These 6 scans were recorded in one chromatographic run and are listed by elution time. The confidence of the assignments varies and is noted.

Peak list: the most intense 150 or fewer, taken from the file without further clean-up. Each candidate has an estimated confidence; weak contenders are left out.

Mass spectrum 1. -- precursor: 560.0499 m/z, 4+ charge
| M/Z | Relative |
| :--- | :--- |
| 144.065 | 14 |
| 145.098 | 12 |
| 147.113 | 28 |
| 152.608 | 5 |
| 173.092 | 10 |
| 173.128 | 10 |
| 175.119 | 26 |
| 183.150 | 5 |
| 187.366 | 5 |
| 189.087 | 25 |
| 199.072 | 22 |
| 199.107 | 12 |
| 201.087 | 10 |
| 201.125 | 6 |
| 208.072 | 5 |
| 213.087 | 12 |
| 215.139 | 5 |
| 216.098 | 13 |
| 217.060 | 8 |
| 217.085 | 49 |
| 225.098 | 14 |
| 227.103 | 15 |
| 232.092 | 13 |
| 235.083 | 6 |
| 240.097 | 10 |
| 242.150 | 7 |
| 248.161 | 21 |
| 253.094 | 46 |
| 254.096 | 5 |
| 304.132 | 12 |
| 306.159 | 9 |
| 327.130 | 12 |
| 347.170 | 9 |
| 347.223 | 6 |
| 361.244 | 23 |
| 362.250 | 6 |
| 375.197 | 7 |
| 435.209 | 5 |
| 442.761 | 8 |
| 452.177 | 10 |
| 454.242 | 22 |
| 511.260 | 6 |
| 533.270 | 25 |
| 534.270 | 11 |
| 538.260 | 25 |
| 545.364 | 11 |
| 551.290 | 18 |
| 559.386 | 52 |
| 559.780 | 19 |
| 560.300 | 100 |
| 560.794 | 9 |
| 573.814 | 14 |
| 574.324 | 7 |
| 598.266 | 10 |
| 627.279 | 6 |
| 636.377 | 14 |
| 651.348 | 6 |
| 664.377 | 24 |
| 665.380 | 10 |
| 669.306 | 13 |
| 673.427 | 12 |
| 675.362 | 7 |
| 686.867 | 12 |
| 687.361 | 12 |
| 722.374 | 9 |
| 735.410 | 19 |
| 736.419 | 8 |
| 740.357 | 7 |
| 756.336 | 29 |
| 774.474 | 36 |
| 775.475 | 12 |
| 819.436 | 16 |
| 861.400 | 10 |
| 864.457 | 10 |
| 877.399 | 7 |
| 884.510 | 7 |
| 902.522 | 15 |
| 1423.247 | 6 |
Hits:
* ARPEPLAEPEPGAREPPPPTK at M+1 (0.99)
Molecular formula: C99H158N28O31
Taxon: Bos taurus
Assignments: 147.11 y1+, 248.16 y2+, 454.24 b4+, 511.26 int PGARE, 551.29 b5+, 573.81 y11++, 636.38 y6+, 664.38 b6+, 665.38 b6+ M+1, 686.87 y13++, 722.37 y20+++, 735.41 b7+, 736.42 b7+ M+1, 864.46 b8+

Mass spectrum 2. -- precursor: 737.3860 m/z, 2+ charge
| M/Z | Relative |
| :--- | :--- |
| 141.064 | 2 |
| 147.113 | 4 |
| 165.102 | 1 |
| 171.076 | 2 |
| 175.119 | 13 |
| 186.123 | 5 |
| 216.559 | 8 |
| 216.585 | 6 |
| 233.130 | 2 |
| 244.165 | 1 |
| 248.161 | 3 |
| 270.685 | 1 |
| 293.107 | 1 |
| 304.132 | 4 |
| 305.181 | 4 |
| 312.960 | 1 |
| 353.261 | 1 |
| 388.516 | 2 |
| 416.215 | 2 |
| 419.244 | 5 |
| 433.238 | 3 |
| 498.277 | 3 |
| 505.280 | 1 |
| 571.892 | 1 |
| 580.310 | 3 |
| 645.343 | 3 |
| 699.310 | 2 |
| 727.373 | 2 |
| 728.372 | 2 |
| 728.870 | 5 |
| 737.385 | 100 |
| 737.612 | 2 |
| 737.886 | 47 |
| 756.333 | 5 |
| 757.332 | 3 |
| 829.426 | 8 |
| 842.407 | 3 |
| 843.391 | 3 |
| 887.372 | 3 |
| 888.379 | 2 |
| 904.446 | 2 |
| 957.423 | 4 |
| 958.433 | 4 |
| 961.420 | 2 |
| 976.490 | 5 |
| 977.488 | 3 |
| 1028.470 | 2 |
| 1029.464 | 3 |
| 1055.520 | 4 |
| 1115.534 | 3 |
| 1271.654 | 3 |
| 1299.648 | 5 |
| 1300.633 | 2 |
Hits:
* NVQRFPSPEMIR (0.75)
Assignments: 175.12 y1+, 186.12 a2+, 419.24 y3+, 498.28 b4+, 645.34 b5+, 728.87 precursor-NH3++, 737.39 precursor++, 737.89 precursor++ M+1, 829.43 b7+, 976.49 y8+, 977.49 y8+ M+1, 1055.52 b9+, 1271.65 a11+, 1299.65 b11+

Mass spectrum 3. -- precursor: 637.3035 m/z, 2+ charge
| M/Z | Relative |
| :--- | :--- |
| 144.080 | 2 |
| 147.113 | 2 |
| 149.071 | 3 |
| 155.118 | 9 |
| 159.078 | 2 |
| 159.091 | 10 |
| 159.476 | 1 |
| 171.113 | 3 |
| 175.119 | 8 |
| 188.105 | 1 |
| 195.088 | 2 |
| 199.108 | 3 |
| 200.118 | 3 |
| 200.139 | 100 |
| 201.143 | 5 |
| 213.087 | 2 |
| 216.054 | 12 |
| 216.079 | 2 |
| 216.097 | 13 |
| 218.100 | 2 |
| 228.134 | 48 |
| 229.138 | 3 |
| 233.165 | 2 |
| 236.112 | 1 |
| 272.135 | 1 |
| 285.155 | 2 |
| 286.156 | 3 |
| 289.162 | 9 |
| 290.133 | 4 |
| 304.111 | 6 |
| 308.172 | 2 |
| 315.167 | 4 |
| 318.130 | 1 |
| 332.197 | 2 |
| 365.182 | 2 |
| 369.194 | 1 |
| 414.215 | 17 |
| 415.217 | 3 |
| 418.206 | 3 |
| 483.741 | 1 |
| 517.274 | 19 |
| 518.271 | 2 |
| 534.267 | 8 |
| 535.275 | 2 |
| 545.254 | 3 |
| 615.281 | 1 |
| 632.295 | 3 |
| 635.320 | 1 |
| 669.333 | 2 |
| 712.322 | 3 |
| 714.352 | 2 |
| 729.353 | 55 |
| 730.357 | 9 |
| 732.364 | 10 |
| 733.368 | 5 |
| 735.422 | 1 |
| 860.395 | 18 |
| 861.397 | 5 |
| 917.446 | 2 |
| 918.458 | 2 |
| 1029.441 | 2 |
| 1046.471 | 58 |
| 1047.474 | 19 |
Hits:
* [Carbamidomethyl]-AVWMPDVENR (0.70)
Assignments: 159.09 imm(W), 175.12 y1+, 200.14 a2+, 201.14 a2+ M+1, 213.09 int PD, 228.13 b2+, 229.14 b2+ M+1, 272.14 y2-NH3+, 286.16 int VW, 289.16 y2+, 290.13 int WM-CO, 318.13 int WM, 365.18 y6++, 414.22 b3+, 415.22 b3+ M+1, 418.21 y3+, 517.27 y4+, 545.25 b4+, 615.28 y5-NH3+, 632.30 y5+, 712.32 y6-NH3+, 729.35 y6+, 730.36 y6+ M+1, 860.40 y7+, 861.40 y7+ M+1, 1029.44 y8-NH3+, 1046.47 y8+, 1047.47 y8+ M+1

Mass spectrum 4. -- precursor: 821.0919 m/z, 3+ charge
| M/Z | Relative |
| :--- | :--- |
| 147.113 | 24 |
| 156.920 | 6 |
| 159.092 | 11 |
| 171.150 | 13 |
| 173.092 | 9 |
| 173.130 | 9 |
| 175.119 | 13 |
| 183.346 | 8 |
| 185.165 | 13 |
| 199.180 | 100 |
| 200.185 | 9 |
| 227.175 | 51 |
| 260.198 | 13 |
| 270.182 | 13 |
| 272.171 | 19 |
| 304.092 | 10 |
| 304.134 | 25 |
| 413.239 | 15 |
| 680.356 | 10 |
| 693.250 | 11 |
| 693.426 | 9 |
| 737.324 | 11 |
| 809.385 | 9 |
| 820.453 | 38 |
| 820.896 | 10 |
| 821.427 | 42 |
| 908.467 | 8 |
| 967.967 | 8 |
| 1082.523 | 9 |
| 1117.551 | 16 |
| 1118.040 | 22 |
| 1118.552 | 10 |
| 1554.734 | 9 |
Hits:
* IIADLEEEQRNLQVEYEQLK at M+1 (0.90)
Molecular formula: C107H174N28O38
Taxon: Bos taurus
Assignments: 147.11 y1+, 199.18 a2+, 200.19 a2+ M+1, 227.18 b2+, 260.20 y2+, 413.24 b4+, 680.36 y5+, 908.47 y7+, 967.97 y15++, 1117.55 y18++

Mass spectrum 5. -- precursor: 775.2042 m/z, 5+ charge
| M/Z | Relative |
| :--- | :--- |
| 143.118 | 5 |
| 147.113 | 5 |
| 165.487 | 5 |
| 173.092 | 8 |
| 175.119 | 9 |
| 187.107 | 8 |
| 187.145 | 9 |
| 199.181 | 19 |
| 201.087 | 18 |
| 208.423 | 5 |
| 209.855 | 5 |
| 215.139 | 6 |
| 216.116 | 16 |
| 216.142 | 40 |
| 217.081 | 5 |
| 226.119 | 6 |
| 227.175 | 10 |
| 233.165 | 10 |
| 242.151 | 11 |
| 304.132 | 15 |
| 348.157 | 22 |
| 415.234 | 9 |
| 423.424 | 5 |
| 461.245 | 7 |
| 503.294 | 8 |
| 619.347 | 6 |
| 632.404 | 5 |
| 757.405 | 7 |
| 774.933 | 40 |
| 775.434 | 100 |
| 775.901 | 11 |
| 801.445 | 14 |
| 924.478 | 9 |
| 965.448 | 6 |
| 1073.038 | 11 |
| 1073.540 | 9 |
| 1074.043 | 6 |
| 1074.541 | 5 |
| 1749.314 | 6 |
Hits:
* EAFLQNSTLLDRLPQPAEPNTHVLLSSQMHSLQR at M+1 (0.60)
Assignments: 173.09 a2+, 175.12 y1+, 201.09 b2+, 348.16 b3+, 461.25 b4+, 503.29 y4+, 924.48 y16++, 1073.04 y19++, 1073.54 y19++ M+1, 1074.04 y19++ M+2, 1074.54 y19++ M+3

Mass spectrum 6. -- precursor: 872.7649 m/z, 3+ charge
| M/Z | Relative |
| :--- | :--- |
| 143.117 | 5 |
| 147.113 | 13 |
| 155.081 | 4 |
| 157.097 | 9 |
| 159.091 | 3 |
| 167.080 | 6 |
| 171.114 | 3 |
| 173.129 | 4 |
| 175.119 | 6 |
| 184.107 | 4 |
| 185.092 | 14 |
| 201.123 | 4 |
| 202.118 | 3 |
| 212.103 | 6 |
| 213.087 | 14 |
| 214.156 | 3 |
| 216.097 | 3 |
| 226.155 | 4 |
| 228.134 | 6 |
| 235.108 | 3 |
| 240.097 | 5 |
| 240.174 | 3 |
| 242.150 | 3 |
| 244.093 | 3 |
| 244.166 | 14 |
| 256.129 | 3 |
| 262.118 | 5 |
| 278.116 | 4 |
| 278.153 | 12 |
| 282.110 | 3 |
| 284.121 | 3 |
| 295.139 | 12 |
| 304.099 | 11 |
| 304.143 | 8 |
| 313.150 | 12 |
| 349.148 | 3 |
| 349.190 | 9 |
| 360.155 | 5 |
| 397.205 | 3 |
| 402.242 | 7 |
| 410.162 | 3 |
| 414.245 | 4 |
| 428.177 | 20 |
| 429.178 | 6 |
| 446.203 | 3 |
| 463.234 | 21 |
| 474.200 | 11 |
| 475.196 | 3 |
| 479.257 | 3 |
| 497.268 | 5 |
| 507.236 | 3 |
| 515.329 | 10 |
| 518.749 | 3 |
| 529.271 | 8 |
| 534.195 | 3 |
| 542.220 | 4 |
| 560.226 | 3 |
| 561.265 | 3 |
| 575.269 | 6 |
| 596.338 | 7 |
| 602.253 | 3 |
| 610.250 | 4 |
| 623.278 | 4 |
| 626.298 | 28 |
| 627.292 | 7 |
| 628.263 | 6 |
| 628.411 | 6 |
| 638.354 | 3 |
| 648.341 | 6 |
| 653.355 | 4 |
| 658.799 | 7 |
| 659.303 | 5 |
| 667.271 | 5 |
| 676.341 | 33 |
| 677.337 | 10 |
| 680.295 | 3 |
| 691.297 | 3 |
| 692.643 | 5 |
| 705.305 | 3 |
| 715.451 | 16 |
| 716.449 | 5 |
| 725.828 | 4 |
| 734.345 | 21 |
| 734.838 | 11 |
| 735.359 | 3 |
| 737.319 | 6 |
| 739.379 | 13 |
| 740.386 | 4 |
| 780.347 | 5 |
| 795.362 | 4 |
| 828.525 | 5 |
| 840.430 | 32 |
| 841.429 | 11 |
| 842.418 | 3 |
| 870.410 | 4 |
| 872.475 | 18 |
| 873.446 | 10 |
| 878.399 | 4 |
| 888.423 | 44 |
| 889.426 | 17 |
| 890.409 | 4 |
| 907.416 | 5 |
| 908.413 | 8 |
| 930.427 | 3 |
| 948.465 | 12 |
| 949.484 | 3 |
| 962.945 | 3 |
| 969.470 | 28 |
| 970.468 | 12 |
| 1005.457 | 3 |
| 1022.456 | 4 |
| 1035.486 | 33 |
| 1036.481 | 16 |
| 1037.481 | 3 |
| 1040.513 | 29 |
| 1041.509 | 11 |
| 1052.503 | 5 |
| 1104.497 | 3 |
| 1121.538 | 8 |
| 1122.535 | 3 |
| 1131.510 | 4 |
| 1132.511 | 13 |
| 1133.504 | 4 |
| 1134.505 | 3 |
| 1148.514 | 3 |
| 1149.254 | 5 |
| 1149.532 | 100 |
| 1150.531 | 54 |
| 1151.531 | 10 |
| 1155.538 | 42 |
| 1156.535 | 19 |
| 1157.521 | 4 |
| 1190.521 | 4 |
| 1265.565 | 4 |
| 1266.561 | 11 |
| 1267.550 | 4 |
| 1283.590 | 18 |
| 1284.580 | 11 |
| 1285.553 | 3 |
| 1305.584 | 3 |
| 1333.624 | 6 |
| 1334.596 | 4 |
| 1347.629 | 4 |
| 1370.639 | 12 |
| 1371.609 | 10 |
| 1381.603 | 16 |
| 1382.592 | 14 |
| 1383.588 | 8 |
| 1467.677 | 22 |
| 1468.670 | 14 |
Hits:
* SPAVAAVGPIEQLPDFNQIC[Carbamidomethyl]SNMR at M+2 (0.90)
Molecular formula: C112H180N32O36S2
Taxon: Bos taurus
Assignments: 157.10 a2+, 167.08 b2-H2O+, 175.12 y1+, 185.09 b2+, 228.13 a3+, 256.13 b3+, 446.20 y7-NH3++, 479.26 b6-H2O+, 497.27 b6+, 507.24 y4+, 596.34 b7+, 653.36 b8+, 667.27 y5+, 691.30 y11++, 780.35 y6+, 890.41 y7-H2O+, 908.41 y7+, 1022.46 y8+, 1121.54 y20-H2O++, 1266.56 y10-H2O+, 1381.60 y11+

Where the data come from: The specimen is from Bos taurus. The study asks how an enhanced plane of nutrition in early life affects the anterior pituitary proteome of heifer calves. Calves were fed a high or moderate plane of nutrition from 3 to 21 weeks of age. Anterior pituitary tissue was then harvested for label-free proteomics. Recorded for this sample: material: anterior pituitary; time: 21 weeks of age. The proteins underwent trypsin digestion. The instrument in this experiment was Q Exactive HF; ions were fragmented by HCD.